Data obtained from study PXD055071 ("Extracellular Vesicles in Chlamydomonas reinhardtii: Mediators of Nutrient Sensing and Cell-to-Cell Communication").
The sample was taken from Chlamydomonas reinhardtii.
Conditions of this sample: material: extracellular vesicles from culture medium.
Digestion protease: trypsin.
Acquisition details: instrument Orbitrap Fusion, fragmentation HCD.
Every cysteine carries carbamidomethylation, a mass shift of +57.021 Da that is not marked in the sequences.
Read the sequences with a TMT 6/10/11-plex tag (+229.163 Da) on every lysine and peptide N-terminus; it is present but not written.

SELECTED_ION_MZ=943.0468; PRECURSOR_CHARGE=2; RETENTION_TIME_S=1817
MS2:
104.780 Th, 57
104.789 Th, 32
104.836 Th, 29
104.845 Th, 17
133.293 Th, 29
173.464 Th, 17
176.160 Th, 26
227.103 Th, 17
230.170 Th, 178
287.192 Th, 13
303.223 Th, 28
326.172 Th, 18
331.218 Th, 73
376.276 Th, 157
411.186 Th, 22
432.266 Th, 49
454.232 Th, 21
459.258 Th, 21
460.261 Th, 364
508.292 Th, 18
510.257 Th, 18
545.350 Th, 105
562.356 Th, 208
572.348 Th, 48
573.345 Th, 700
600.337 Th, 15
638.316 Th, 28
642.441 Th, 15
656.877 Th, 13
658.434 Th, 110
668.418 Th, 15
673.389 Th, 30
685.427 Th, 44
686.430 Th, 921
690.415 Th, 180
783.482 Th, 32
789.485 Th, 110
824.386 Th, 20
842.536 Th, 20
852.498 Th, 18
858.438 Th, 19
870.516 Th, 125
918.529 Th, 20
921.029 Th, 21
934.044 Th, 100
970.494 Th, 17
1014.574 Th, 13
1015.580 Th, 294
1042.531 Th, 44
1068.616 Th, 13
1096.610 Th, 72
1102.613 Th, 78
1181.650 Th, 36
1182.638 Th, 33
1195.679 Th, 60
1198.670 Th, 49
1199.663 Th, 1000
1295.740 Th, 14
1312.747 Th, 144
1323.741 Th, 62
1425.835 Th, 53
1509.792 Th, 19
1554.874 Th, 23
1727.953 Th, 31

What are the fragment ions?
int(PE) (227.103); intact tag (230.170); a1 (303.223); int(PEV) (326.172); b1 (331.218); y1 (376.276); int(PSPE) (411.186); a2 (432.266); int(PEVQ) (454.232); b2 (460.261); y6^2+ (508.292); int(PSPEV) (510.257); a3 (545.350); y2 (562.356); b3 (573.345); y8^2+ (600.337); int(PSPEVQ) (638.316); y9^2+ (656.877); a4 (658.434); b4-18 (668.418); y3-17 (673.389); b4 (686.430); y3 (690.415); b5 (783.482); y4 (789.485); b6-18 (852.498); b6 (870.516); y5 (918.529); precursor-18^2+ (934.044); y6 (1015.580); a8 (1068.616); b8 (1096.610); y7 (1102.613); y8-18 (1181.650); y8-17 (1182.638); b9 (1195.679); y8 (1199.663); a10 (1295.740); y9 (1312.747); b10 (1323.741); y10 (1425.835); y11 (1554.874)

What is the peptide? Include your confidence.
TELLPSPEVQWK (prob. 99%)

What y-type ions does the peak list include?
y1, y2, y3, y4, y5, y6, y7, y8, y9, y10 and y11.

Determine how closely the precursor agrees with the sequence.
Calc. m/z 943.0454, error +1.5 ppm.

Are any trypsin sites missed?
Missed cleavages: none.

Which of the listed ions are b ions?
b1, b2, b3, b4, b5, b6, b8, b9 and b10.